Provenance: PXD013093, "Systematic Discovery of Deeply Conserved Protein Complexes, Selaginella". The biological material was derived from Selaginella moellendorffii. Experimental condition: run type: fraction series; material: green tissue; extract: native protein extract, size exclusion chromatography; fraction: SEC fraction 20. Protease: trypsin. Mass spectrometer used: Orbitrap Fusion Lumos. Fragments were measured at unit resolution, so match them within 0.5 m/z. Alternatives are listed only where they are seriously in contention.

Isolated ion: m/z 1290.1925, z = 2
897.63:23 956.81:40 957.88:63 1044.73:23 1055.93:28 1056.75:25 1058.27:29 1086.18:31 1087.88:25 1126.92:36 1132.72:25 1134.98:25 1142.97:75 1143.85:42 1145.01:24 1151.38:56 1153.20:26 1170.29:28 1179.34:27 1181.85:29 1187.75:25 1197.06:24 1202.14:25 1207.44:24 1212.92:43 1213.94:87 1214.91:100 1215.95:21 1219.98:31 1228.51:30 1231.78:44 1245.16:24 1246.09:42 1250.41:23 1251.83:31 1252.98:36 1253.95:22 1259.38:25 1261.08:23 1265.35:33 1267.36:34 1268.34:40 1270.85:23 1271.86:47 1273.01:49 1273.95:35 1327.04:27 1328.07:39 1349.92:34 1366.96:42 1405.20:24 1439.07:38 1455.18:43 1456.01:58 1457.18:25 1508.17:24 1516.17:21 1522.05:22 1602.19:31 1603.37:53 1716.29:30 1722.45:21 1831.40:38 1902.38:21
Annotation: y10 = 956.81 | y11 = 1055.93 | y12 = 1142.97 | y12 13C = 1143.85 | y13 = 1213.94 | y14 = 1327.04 | b12 = 1366.96 | y15 = 1455.18 | y16 = 1602.19
Putative peptide: FPAISYADLFQLASVTAIELAGGPK (prob. 0.90)
Modifications: none
Calculated mass: 2578.3683 Da
Precursor error: +0.8 ppm
Bond coverage: 7 of 24
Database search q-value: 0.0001
Measured neutral mass: 2578.370 Da
Order not fixed by the main ion series: F1-L9, T16-K25